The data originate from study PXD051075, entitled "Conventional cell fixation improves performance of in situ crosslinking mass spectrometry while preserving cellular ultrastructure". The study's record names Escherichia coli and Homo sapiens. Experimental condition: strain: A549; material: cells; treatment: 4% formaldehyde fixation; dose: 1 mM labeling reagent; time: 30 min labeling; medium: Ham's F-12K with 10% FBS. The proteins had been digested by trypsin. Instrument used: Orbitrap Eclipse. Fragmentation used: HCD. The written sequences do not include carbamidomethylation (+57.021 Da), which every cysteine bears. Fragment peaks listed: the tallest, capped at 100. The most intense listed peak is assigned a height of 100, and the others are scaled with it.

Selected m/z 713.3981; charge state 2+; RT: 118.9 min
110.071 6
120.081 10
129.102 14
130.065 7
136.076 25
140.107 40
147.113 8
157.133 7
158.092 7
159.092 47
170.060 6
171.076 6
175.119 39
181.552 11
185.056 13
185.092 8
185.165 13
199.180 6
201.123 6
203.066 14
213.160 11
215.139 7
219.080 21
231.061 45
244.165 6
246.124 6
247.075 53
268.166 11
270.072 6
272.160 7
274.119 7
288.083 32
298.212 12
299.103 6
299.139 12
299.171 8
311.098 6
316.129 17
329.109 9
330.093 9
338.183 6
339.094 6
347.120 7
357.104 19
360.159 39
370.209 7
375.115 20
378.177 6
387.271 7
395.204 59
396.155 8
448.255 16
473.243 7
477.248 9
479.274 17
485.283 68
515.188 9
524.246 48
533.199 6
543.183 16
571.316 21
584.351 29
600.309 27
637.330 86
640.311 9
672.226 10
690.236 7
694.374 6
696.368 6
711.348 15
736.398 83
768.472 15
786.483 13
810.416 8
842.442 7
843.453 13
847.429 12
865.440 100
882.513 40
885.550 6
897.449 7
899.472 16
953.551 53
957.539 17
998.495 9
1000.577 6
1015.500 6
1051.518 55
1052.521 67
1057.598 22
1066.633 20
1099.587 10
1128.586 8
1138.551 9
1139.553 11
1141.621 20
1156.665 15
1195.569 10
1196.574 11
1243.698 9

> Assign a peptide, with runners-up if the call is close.
DMLLANK[+56.0262]VPAAAR [good]

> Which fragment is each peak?
  158.092 y1-NH3
  175.119 y1
  219.080 a2
  247.075 b2
  268.166 int VPA
  298.212 int LLA
  299.171 int LAN
  360.159 b3
  370.209 int ANK[+56.0262]
  473.243 b4
  485.283 y5
  584.351 y6
  640.311 b6-H2O
  768.472 y7
  842.442 b7
  882.513 y8
  953.551 y9
  1066.633 y10

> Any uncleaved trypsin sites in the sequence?
No site was missed.

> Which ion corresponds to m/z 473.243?
The identity of the m/z 473.243 peak is b4: the first 4 residues (DMLL), charge 1+.

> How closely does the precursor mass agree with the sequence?
Computed m/z 713.3978, giving +0.5 ppm error.